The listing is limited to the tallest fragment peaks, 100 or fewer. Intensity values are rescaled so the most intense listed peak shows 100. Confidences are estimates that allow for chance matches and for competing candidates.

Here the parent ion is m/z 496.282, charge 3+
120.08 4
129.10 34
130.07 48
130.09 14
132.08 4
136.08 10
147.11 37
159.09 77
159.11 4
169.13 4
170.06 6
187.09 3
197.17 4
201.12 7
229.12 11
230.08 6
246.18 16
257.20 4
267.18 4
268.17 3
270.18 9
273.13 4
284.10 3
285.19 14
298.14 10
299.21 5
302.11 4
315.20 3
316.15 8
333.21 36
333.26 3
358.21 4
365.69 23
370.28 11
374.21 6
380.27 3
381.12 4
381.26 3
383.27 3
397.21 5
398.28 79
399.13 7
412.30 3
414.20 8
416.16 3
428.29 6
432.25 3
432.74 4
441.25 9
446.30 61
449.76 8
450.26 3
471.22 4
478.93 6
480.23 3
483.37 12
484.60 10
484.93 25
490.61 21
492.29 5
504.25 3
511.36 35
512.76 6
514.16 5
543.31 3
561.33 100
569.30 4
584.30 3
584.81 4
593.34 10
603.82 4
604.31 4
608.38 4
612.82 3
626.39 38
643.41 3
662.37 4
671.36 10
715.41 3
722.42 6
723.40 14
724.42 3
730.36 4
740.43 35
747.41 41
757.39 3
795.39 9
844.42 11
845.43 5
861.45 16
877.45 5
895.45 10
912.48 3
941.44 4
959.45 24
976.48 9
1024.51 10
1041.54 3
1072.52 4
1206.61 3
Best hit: KGVLLDNWDLSVK
Chance of being right: 0.99
Modifications: none; Elemental formula: C68H111N17O20; Explained intensity: 74%; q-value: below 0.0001; Protein match: OmpA/MotB domain protein (Celly_2774, F0RB14); Location: 205-217; Taxon: Cellulophaga lytica; Order not shown by the fragments: K1-V3
Matched peaks:
  561.33 y5
  398.28 b4
  159.09 W immonium
  446.30 y4
  747.41 y6
  626.39 b6
  147.11 y1
  333.21 y3
  740.43 b7
  511.36 b5
  129.10 y1-H2O
  959.45 y8-NH3
  365.69 y6-NH3²⁺
  490.61 prec-NH3³⁺
  861.45 y7
  246.18 y2
  130.09 y1-NH3
  285.19 b3
  723.40 b7-NH3
  483.37 a5
  229.12 internal LD
  844.42 y7-NH3
  671.36 y12-NH3²⁺
  298.14 internal DLS-H2O
  1024.51 b9-NH3
  976.48 y8
  270.18 internal GVL
  316.15 internal DLS
  201.12 internal LS
  512.76 b9-NH3²⁺
  230.08 internal DN
  428.29 y4-H2O
  722.42 b7-H2O
  374.21 y6²⁺
  302.11 internal WD
  267.18 b3-H2O
  257.20 a3
  569.30 b10-NH3²⁺
  608.38 b6-H2O
  1041.54 b9
  383.27 internal GVLL
  315.20 y3-H2O
  480.23 y8-NH3²⁺
  416.16 internal DNW
  612.82 b11-NH3²⁺
  268.17 b3-NH3
  380.27 b4-H2O
  543.31 y5-H2O

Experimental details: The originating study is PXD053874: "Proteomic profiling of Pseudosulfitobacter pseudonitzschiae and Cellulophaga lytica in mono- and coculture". The study covers Cellulophaga lytica and Pseudosulfitobacter pseudonitzschiae. Sample conditions: material: cells from agar colonies; medium: RMAR agar (1.2% agar). Digestion of the proteins employed trypsin. These are HCD spectra acquired on Orbitrap Exploris 480.